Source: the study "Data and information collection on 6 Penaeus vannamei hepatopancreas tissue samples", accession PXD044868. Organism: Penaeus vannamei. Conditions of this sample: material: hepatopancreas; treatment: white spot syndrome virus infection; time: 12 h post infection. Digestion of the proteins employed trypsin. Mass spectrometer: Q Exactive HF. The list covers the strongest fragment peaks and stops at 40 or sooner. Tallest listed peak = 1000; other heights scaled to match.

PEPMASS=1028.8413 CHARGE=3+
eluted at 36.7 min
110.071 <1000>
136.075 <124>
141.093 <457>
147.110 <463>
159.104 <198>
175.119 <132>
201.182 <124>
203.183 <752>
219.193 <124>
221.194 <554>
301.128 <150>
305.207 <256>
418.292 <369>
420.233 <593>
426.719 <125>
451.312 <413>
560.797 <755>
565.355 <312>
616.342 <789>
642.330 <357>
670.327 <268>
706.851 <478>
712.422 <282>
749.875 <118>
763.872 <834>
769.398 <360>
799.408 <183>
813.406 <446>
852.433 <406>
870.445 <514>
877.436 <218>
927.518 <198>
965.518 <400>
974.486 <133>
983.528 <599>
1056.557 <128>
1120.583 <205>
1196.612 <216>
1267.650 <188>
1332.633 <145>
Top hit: [iTRAQ8plex]-DSYVTIHYENVQAGM[Oxidation]ESQFNK[iTRAQ8plex] - 99%
Elemental formula: C121[13C]14H206N34[15N]2O44S | Theoretical neutral mass: 3083.5120 Da | Cleavages seen: 16 of 20 | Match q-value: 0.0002 | Taxon: Penaeus vannamei
Peak annotations:
110.071 <1000> imm. H
136.075 <124> imm. Y
141.093 <457> unassigned
147.110 <463> unassigned
159.104 <198> unassigned
175.119 <132> unassigned
201.182 <124> unassigned
203.183 <752> unassigned
219.193 <124> unassigned
221.194 <554> unassigned
301.128 <150> internal-HY
305.207 <256> unassigned
418.292 <369> unassigned
420.233 <593> b1
426.719 <125> unassigned
451.312 <413> y1
560.797 <755> b7++
565.355 <312> y2
616.342 <789> unassigned
642.330 <357> b8++
670.327 <268> b3
706.851 <478> b9++
712.422 <282> y3
749.875 <118> unassigned
763.872 <834> b10++
769.398 <360> b4
799.408 <183> unassigned
813.406 <446> b11++
852.433 <406> b5-H2O
870.445 <514> b5
877.436 <218> b12++
927.518 <198> y5
965.518 <400> b6-H2O
974.486 <133> unassigned
983.528 <599> b6
1056.557 <128> y6
1120.583 <205> b7
1196.612 <216> y8-CH4SO
1267.650 <188> y9-CH4SO
1332.633 <145> unassigned